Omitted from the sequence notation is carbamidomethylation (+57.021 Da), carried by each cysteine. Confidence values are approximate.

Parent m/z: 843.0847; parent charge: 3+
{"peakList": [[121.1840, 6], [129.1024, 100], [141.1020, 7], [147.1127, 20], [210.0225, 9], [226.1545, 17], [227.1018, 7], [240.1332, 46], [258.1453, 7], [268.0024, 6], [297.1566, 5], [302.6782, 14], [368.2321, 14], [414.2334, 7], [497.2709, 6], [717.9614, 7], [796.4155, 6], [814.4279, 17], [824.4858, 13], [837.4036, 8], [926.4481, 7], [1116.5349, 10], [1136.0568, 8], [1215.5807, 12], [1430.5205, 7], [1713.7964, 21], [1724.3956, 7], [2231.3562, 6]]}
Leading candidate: EKGVTALDPKANDFDLM(+15.99)YEQVK
Confidence in the match: 0.60
Fragment ions:
m/z 129.1024: y1-H2O
m/z 147.1127: y1
m/z 240.1332: b2-H2O
m/z 258.1453: b2
m/z 297.1566: b3-H2O
m/z 414.2334: b4
m/z 497.2709: b5-H2O
m/z 796.4155: b8-H2O
m/z 814.4279: b8
m/z 837.4036: precursor-NH3³⁺
m/z 926.4481: y7
m/z 1713.7964: y14

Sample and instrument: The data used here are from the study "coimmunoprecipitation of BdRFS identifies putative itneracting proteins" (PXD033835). Species sampled: Brachypodium distachyon. Conditions of this sample: material: leaf; health: healthy; extract: co-immunoprecipitation eluate, in-gel trypsin digest. Peptides were generated by digestion with trypsin. Note that the instrument was Q Exactive HF. Note that fragments of known charge are reported as if singly charged.